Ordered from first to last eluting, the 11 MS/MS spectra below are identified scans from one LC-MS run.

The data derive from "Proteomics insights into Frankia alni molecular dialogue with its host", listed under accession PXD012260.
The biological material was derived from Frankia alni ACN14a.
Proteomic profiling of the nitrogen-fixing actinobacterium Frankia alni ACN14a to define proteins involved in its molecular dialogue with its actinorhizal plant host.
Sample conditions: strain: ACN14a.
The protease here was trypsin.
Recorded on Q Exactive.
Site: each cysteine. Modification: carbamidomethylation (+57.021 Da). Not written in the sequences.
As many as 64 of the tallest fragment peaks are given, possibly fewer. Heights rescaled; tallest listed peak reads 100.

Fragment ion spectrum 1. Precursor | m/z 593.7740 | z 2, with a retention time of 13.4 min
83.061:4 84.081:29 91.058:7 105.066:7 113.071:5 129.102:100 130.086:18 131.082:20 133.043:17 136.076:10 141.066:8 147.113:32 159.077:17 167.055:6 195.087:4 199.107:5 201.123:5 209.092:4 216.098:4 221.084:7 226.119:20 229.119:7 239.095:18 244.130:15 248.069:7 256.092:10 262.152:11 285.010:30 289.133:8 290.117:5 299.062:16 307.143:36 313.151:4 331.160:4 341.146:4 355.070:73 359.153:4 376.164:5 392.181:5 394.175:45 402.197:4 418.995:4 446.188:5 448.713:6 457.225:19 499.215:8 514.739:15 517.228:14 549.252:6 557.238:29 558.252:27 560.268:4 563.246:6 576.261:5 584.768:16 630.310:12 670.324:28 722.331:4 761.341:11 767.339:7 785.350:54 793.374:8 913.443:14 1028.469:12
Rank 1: ASDKDLYSCK
Estimated probability: 99%
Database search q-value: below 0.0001; Source protein: DNA-directed RNA polymerase subunit beta (rpoB, Q0RRT0); Residues: 170-179
Annotated peaks:
84.081 imm K-NH3
129.102 y1-H2O
130.086 y1-NH3
131.082 a2
133.043 imm C(cam)
136.076 imm Y
141.066 b2-H2O
147.113 y1
159.077 b2
201.123 internal-DL-CO
229.119 internal-DL
244.130 internal-DK
248.069 internal-SC
256.092 b3-H2O
289.133 y2-H2O
290.117 y2-NH3
307.143 y2
313.151 internal-SDK-H2O
331.160 internal-SDK
359.153 internal-DKD
376.164 y3-H2O
392.181 internal-DLY
394.175 y3
402.197 b4
446.188 internal-SDKD
448.713 y7-NH3^2
457.225 y7^2
499.215 b5-H2O
514.739 y8^2
517.228 b5
549.252 y9-H2O^2
557.238 y4
558.252 y9^2
584.768 prec-H2O^2
630.310 b6
670.324 y5
767.339 y6-H2O
785.350 y6
793.374 b7
913.443 y7
1028.469 y8

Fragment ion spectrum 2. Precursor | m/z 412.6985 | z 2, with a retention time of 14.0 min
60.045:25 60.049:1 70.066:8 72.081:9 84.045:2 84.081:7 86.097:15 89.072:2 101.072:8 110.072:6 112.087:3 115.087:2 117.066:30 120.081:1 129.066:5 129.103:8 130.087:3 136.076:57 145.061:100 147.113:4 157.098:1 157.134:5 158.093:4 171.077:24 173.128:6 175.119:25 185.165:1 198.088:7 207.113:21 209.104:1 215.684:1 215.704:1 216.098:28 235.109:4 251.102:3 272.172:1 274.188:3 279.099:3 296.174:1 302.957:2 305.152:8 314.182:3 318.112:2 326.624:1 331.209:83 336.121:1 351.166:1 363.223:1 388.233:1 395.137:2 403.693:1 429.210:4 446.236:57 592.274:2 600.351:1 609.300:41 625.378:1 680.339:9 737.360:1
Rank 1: SGAYDGVR
Estimated probability: 99%
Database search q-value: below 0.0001; Source protein: Formyl-CoA transferase (FRAAL3522, Q0RJZ5); Residues: 2-9
Annotated peaks:
60.045 a1
72.081 imm V
101.072 internal-GA-CO
112.087 imm R-NH3
117.066 a2
129.066 internal-GA
129.103 internal-GV-CO
136.076 imm Y
145.061 b2
157.098 internal-GV
158.093 y1-NH3
175.119 y1
198.088 b3-H2O
207.113 internal-AY-CO
216.098 b3
235.109 internal-AY
251.102 internal-YD-CO
274.188 y2
279.099 internal-YD
305.152 y5^2
314.182 y3-NH3
331.209 y3
336.121 internal-YDG
403.693 prec-H2O^2
429.210 y4-NH3
446.236 y4
592.274 y5-NH3
609.300 y5
680.339 y6
737.360 y7

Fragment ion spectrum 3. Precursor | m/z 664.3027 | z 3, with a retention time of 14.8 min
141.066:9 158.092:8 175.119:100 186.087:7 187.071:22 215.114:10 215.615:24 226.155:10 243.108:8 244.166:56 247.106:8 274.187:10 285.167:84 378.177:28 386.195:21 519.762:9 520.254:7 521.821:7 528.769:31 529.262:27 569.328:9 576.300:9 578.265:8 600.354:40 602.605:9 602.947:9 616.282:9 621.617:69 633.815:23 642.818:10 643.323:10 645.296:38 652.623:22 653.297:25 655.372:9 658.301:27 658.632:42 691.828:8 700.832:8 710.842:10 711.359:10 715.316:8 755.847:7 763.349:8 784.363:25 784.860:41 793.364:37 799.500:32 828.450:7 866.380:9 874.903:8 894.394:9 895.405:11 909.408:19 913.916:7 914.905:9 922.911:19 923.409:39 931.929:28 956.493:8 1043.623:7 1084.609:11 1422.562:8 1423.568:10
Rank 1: GAGGYGEDLDRESDTHRR
Estimated probability: 99%
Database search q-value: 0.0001; Source protein: FHA domain-containing protein (FRAAL6520, Q0RBP1); Residues: 269-286
Annotated peaks:
158.092 a3
175.119 y1
186.087 b3
187.071 internal-GE
215.114 a4
243.108 b4
285.167 y4^2
386.195 y6^2
519.762 y8-H2O^2
520.254 y8-NH3^2
528.769 y8^2
569.328 y4
621.617 y16^3
633.815 y10-H2O^2
642.818 y10^2
643.323 y10^2+i
645.296 y17^3
658.301 prec-H2O^3
658.632 prec-NH3^3
691.828 y11-NH3^2
755.847 y12-H2O^2
784.363 y13-H2O^2
784.860 y13-NH3^2
793.364 y13^2
866.380 y14-NH3^2
874.903 y14^2
894.394 y15-H2O^2
922.911 y16-H2O^2
923.409 y16-NH3^2
931.929 y16^2
1422.562 b14
1423.568 b14+i

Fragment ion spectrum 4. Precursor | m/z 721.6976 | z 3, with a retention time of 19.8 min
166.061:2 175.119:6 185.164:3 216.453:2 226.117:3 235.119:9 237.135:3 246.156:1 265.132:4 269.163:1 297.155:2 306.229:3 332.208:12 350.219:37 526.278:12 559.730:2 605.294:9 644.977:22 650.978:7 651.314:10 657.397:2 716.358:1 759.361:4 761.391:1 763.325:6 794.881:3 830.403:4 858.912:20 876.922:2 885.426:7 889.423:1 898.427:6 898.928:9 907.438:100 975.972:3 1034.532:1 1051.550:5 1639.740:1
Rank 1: LVHPGAASTYDATTTTTGSRR
Estimated probability: 90%
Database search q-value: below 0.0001; Source protein: non-specific serine/threonine protein kinase (FRAAL6867, Q0RAQ0); Residues: 116-136
Annotated peaks:
175.119 y1
185.164 a2
226.117 internal-PGA
235.119 internal-HP
237.135 internal-VH
297.155 internal-PGAA
332.208 b3-H2O
350.219 b3
526.278 y10^2
605.294 y18^3
650.978 y19^3
651.314 y19^3+i
759.361 y14^2
761.391 y7-NH3
794.881 y15^2
830.403 y16^2
858.912 y17^2
898.427 y18-H2O^2
898.928 y18-NH3^2
907.438 y18^2
975.972 y19^2
1034.532 y10-NH3
1051.550 y10

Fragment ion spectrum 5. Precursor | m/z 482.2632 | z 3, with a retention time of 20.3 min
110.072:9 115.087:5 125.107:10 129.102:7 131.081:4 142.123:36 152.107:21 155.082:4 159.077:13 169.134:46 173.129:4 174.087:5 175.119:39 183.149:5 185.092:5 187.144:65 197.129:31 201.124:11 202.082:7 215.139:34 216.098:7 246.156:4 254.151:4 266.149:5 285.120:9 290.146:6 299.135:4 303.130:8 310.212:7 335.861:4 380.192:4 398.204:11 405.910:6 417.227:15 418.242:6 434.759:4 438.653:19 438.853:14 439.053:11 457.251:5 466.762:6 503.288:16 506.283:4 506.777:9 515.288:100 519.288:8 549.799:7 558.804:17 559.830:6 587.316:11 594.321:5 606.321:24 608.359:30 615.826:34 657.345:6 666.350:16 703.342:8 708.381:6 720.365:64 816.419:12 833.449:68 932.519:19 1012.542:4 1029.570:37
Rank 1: LTGGSPVLNSTKDR
Estimated probability: 99%
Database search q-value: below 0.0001; Source protein: Elongation factor G (fusA, Q0RRS4); Residues: 338-351
Annotated peaks:
131.081 internal-TG-CO
159.077 internal-TG
174.087 internal-NS-CO
175.119 y1
185.092 internal-SP
187.144 a2
197.129 b2-H2O
202.082 internal-NS
215.139 b2
216.098 internal-TGG
254.151 b3-H2O
285.120 internal-NST-H2O
290.146 y2
299.135 internal-GGSP
303.130 internal-NST
310.212 internal-PVL
398.204 b5-H2O
417.227 y7^2
418.242 y3
466.762 y8^2
506.283 y9-H2O^2
506.777 y9-NH3^2
515.288 y9^2
519.288 y4
549.799 y10-H2O^2
558.804 y10^2
587.316 y11^2
594.321 b7-H2O
606.321 y5
615.826 y12^2
657.345 y13-H2O^2
666.350 y13^2
703.342 y6-NH3
720.365 y6
816.419 y7-NH3
833.449 y7
932.519 y8
1012.542 y9-NH3
1029.570 y9

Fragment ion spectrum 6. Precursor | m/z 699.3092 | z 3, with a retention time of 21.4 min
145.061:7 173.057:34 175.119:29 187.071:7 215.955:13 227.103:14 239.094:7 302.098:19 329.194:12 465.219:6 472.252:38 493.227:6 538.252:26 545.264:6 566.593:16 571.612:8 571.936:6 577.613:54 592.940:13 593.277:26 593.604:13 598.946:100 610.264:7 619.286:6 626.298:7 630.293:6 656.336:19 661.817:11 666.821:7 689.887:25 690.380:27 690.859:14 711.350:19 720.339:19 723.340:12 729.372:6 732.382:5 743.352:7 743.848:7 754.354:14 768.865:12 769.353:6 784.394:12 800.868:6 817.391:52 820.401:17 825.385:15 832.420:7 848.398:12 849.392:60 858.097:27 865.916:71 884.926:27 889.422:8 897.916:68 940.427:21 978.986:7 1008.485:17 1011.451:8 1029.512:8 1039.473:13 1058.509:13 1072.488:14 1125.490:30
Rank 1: DGEPPDYHLSHQTM(+15.99)PAER
Estimated probability: 99%
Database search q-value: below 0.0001; Source protein: SnoaL-like polyketide cyclase (FRAAL4775, Q0RGH1); Residues: 5-22
Annotated peaks:
145.061 a2
173.057 b2
175.119 y1
302.098 b3
472.252 y4
493.227 y8^2
598.946 y15^3
610.264 internal-PPDYH
619.286 y5
626.298 internal-PDYHL
656.336 y6-CH4SO
661.817 y11^2
711.350 y12-CH4SO^2
720.339 y6
743.352 y12^2
743.848 y12^2+i
768.865 y13-CH4SO^2
784.394 y7-CH4SO
800.868 y13^2
817.391 y14-CH4SO^2
848.398 y7
849.392 y14^2
865.916 y15-CH4SO^2
897.916 y15^2
1008.485 y9-CH4SO
1072.488 y9

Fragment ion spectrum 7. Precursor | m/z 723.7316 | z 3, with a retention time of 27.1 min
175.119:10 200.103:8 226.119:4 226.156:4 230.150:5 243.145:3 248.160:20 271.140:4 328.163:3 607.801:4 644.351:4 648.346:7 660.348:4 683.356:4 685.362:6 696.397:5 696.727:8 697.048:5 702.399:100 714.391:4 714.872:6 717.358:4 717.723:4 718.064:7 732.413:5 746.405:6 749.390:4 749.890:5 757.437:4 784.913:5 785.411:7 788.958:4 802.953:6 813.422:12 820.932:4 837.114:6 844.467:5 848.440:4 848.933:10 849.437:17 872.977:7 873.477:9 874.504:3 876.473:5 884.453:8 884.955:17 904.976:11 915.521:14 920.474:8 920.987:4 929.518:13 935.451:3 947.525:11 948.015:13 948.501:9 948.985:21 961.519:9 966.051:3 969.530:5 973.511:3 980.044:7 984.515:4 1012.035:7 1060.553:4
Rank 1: RVVESGGQPASARPVLM(+15.99)GITK
Estimated probability: 90%
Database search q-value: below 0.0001; Source protein: DNA-directed RNA polymerase subunit beta' (rpoC, Q0RRS9); Residues: 1167-1187
Annotated peaks:
230.150 y2-H2O
248.160 y2
648.346 b13^2
685.362 b7
702.399 prec-CH4SO^3
717.723 prec-H2O^3
718.064 prec-NH3^3
746.405 b15^2
802.953 b16^2
813.422 b8
874.504 y8
876.473 b17^2
904.976 b18^2
948.501 y19-H2O^2
948.985 y19-NH3^2
961.519 b19^2
1012.035 b20^2

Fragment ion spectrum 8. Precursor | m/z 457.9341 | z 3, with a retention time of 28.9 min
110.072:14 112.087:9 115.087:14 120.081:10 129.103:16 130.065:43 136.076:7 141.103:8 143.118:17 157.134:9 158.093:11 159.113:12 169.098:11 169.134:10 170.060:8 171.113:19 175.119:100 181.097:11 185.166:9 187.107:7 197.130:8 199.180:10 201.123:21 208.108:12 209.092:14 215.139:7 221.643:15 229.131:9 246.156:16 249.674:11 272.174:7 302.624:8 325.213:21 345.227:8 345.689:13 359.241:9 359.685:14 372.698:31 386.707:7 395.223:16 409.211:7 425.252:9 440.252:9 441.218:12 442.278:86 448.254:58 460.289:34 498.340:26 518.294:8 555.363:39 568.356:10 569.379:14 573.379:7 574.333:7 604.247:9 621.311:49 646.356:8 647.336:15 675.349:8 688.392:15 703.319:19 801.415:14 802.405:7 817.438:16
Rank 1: LGAHQNPVIPAVR
Estimated probability: 99%
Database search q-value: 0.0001; Source protein: Short-chain-fatty-acid--CoA ligase (Acyl-CoA synthetase) (FadK-like) (FRAAL3361, Q0RKF3); Residues: 91-103
Annotated peaks:
110.072 imm H
112.087 imm R-NH3
143.118 a2
158.093 y1-NH3
171.113 b2
175.119 y1
221.643 y4^2
345.227 y3
359.685 b7^2
425.252 y4-NH3
442.278 y4
555.363 y5
621.311 b6
817.438 b8
Probable co-eluting peptide: VHHDDVVAPILR [z=3] - y4 498.340, y5 569.379, b5 604.247, b6 703.319

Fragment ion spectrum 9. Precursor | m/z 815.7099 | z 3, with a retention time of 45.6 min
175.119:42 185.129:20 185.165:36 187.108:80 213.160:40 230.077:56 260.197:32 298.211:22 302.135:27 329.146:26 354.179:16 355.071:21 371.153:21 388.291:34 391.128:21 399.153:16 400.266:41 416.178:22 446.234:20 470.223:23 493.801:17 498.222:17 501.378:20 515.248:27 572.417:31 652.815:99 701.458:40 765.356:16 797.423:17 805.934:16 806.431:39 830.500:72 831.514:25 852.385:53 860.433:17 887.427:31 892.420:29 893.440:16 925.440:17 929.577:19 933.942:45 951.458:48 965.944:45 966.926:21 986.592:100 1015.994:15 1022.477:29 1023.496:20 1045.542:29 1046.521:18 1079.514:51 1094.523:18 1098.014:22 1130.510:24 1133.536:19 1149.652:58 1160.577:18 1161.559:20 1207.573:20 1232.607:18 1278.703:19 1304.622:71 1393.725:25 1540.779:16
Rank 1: SVDNVM(+15.99)NEM(+15.99)DEYGVEEALKIK
Estimated probability: 99%
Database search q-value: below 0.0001; Source protein: Electron transfer flavoprotein subunit beta (fixA, Q0RDG6); Residues: 30-50
Annotated peaks:
187.108 b2
260.197 y2
302.135 b3
329.146 internal-VDN
388.291 y3
391.128 internal-M(+15.99)NE
399.153 b4-NH3
416.178 b4
493.801 y9^2
498.222 b5-NH3
501.378 y4
515.248 b5
572.417 y5
701.458 y6
830.500 y7
860.433 y15-CH4SO^2
892.420 y15^2
929.577 y8
933.942 y16-CH4SO^2
965.944 y16^2
986.592 y9
1149.652 y10
1278.703 y11
1393.725 y12
1540.779 y13

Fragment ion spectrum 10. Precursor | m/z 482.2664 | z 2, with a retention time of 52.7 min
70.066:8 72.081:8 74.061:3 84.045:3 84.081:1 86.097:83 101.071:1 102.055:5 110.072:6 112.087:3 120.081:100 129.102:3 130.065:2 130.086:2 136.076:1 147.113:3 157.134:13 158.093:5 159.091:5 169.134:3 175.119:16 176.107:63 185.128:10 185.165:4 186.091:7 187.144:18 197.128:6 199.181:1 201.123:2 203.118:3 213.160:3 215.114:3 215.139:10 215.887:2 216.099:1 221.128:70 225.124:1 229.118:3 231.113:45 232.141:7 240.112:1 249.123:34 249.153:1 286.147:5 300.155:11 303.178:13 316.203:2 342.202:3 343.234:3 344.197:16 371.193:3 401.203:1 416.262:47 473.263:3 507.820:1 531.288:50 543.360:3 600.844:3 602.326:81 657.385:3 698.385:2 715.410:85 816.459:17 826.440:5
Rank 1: FTLADLAGR
Estimated probability: 99%
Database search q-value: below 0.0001; Source protein: HTH tetR-type domain-containing protein (FRAAL2793, Q0RM15); Residues: 42-50
Annotated peaks:
74.061 imm T
86.097 imm L/I
112.087 imm R-NH3
120.081 imm F
157.134 internal-LA-CO
158.093 y1-NH3
175.119 y1
185.128 internal-LA
187.144 internal-TL-CO
197.128 internal-TL-H2O
201.123 internal-DL-CO
215.114 y2-NH3
215.139 internal-TL
221.128 a2
229.118 internal-DL
231.113 b2-H2O
232.141 y2
249.123 b2
300.155 internal-LAD
303.178 y3
344.197 b3-H2O
371.193 internal-ADLA
401.203 internal-TLAD
416.262 y4
473.263 prec-H2O^2
531.288 y5
602.326 y6
698.385 y7-NH3
715.410 y7
816.459 y8

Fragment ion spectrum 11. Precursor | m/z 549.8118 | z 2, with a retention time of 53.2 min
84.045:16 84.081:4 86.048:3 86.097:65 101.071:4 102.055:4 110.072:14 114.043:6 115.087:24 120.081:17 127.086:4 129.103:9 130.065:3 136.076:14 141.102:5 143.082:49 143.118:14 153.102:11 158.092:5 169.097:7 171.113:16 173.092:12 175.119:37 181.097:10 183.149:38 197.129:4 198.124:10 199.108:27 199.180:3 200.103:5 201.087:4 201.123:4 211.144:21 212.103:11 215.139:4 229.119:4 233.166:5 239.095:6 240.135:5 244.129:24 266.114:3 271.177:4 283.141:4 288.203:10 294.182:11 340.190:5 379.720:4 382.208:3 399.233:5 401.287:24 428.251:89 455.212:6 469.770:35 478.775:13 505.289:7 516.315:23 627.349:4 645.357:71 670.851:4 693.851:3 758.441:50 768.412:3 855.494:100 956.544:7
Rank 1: AATPLEDILR
Estimated probability: 99%
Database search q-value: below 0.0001; Source protein: TetR family transcriptional regulatory protein (FRAAL3563, Q0RJV4); Residues: 33-42
Annotated peaks:
84.045 imm E-H2O
86.097 imm L/I
102.055 imm E
115.087 a2
143.082 b2
158.092 y1-NH3
171.113 internal-TP-CO
173.092 internal-AT
175.119 y1
181.097 internal-TP-H2O
183.149 internal-PL-CO
199.108 internal-TP
201.123 internal-DI-CO
211.144 internal-PL
229.119 internal-DI
244.129 b3
271.177 y2-NH3
288.203 y2
379.720 y6^2
401.287 y3
428.251 y7^2
455.212 internal-PLED
469.770 y8-H2O^2
478.775 y8^2
505.289 y9-H2O^2
516.315 y4
627.349 y5-H2O
645.357 y5
758.441 y6
855.494 y7
956.544 y8